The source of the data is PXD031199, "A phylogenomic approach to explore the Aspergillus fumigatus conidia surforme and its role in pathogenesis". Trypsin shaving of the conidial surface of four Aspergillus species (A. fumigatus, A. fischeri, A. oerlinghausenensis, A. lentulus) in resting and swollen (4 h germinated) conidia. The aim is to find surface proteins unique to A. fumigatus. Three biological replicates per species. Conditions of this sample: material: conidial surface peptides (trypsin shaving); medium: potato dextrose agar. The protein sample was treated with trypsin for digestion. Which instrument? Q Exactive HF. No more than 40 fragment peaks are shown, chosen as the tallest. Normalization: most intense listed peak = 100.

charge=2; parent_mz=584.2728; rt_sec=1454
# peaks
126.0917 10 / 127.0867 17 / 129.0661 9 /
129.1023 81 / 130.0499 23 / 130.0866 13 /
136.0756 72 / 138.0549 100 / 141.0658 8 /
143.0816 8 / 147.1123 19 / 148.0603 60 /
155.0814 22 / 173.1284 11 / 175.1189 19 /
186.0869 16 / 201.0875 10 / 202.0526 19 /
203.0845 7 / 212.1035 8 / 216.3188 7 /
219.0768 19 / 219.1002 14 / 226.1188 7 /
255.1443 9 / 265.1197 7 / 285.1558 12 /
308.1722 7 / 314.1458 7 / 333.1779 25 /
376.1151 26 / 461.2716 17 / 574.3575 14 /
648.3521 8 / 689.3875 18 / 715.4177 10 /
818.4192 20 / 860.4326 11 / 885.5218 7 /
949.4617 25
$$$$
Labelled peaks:
mz,ion
129.1023,y1-H2O
376.1151,int MED
333.1779,y3
949.4617,y8
155.0814,b2-CH4SO
818.4192,y7
219.0768,b2
147.1123,y1
689.3875,y6
461.2716,y4
574.3575,y5
130.0866,y1-NH3
Suggested sequence: AM[+15.9949]MEDLKGEK
Chance of being right: 0.98
Mods: oxidation on M2
Molecular formula: C47H82N12O18S2
Theoretical neutral mass: 1166.5311 Da
Share of listed intensity explained: 37%
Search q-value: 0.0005
From protein: Hydrophobic surface binding protein A-domain-containing protein (ALT_0314, A0AAN6BRX2)
Precursor neutral mass: 1166.531 Da
Residues the ladder does not order: A1-M2, G8-E9